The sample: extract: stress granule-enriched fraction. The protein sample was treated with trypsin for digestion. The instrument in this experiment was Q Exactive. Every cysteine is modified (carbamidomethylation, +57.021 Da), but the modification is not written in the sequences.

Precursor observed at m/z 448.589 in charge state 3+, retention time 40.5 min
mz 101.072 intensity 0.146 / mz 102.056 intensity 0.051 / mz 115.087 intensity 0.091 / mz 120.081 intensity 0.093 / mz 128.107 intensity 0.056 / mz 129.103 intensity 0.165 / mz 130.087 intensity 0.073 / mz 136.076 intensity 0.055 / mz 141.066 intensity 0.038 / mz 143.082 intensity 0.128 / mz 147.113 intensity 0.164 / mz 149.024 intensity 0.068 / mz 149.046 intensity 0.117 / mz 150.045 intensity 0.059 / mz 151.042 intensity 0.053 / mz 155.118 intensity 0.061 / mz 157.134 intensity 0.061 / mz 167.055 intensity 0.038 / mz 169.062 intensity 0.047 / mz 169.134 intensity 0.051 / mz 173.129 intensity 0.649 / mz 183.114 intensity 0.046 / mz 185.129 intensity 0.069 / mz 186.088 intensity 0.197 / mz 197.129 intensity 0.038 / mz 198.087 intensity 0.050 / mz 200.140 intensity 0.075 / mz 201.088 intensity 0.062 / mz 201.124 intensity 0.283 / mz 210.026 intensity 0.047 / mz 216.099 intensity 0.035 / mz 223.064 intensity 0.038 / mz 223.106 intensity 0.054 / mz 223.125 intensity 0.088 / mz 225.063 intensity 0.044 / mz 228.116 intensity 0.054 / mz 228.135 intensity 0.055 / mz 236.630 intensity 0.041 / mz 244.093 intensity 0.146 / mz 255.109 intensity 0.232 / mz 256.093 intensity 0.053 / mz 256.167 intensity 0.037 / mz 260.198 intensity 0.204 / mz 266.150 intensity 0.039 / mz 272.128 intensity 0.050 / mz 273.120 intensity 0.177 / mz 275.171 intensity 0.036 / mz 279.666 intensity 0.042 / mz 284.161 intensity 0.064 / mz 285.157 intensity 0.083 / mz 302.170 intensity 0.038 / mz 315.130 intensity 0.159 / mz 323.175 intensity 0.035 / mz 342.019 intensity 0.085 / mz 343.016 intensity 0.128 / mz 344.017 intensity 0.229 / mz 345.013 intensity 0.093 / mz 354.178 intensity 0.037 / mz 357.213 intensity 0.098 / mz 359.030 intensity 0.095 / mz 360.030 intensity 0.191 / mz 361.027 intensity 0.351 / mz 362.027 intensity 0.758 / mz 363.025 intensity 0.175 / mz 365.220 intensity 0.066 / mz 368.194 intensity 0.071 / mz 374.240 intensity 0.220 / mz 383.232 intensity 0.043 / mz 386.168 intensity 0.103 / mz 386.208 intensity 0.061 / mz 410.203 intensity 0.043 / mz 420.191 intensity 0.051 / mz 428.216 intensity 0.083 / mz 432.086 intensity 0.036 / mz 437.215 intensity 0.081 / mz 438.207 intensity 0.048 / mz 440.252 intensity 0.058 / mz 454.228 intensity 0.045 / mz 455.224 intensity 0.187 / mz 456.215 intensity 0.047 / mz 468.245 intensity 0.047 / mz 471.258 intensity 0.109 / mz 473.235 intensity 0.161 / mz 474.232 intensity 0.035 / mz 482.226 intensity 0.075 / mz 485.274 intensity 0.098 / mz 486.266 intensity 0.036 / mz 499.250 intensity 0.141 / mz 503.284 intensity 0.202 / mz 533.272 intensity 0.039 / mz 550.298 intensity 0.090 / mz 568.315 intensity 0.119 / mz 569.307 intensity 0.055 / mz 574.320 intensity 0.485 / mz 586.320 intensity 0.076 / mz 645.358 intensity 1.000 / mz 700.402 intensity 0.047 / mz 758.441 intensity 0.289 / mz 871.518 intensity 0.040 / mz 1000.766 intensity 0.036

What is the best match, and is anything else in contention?
TVGQSLIAAENLK
Certainty: firm
Alternatives: -

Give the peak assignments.
101.07 -> Imm-Q | 102.06 -> Imm-E | 129.10 -> y1-H2O | 130.09 -> y1-NH3 | 147.11 -> y1 | 173.13 -> a2 | 183.11 -> b2-H2O | 201.12 -> b2 | 255.11 -> GQS-H2O internal | 256.17 -> IAA internal | 260.20 -> y2 | 273.12 -> GQS internal | 285.16 -> VGQ internal | 315.13 -> AEN internal | 357.21 -> y3-NH3 | 368.19 -> b4-H2O | 374.24 -> y3 | 386.17 -> AAEN internal | 386.21 -> b4 | 428.22 -> AENL internal | 455.22 -> b5-H2O | 473.24 -> b5 | 485.27 -> y4-H2O | 503.28 -> y4 | 568.32 -> b6-H2O | 574.32 -> y5 | 586.32 -> b6 | 645.36 -> y6 | 758.44 -> y7 | 871.52 -> y8

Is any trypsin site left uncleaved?
None.

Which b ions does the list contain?
b2, b4, b5 and b6.

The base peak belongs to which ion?
The peak at m/z 645.358 belongs to y6, i.e. the last 6 residues (AAENLK), charge 1+.

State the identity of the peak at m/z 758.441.
Identity of m/z 758.441: y7 - the last 7 residues (IAAENLK), charge 1+.